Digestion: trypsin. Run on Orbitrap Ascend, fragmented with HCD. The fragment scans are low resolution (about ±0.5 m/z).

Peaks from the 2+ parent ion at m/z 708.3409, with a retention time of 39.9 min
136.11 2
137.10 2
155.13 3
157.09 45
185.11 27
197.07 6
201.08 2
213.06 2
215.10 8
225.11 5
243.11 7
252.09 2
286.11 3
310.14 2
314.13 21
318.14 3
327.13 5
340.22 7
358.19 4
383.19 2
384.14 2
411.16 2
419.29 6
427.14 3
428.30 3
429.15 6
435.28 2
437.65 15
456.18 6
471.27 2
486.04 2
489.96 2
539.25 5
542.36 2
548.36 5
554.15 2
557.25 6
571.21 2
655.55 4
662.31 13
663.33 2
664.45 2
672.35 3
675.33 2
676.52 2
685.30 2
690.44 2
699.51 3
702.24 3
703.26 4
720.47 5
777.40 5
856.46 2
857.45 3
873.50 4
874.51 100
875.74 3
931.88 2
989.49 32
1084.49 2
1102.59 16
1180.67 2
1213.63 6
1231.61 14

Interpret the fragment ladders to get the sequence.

The precursor sits at m/z 708.3409 with charge 2+, so the neutral mass is 1414.667 Da.

y ions, from the C-terminus, starting at water plus a proton (19.018):
y? 155.13: +136.11 = residues left unassigned
y? 318.14: +163.01 = Y
y? 419.29: +101.15 = T
y? 548.36: +129.07 = E
y? 662.31: +113.95 = N
y? 777.40: +115.09 = D
y? 874.51: +97.11 = P
y? 989.49: +114.98 = D
y? 1102.59: +113.10 = L/I
y? 1231.61: +129.02 = E
Taking the last y ion from MH+ leaves 184.06 = a gap, perhaps A + L/I, or P + S

Take a proton (1.007) as the start and read the b series from the N-terminus:
b2 185.11: +184.10 = a gap, perhaps A + L/I, or P + S
b3 314.13: +129.02 = E
b5 542.36: +228.23 = a gap, perhaps D + L/I, or E + V, or M + P, or N + N

Combined: [184.10 Da]ELDPDNETY[136.11 Da]. These steps give only the mass of each gap. Read L as L or I.

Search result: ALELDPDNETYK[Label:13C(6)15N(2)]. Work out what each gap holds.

The gap of 184.10 is AL, calculated 184.121.
The gap of 136.11 is K[Label:13C(6)15N(2)], calculated 136.109.
The peptide's calculated mass is 1414.671 Da.

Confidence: very high
Marked peaks: 136.11 immonium Y, 155.13 y1, 157.09 a2, 185.11 b2, 314.13 b3, 318.14 y2, 419.29 y3, 437.65 y7^2+, 542.36 b5, 548.36 y4, 662.31 y5, 663.33 y5 iso1, 699.51 prec-18^2+, 777.40 y6, 856.46 y7-18, 857.45 y7-17, 874.51 y7, 989.49 y8, 1084.49 y9-18, 1102.59 y9, 1213.63 y10-18, 1231.61 y10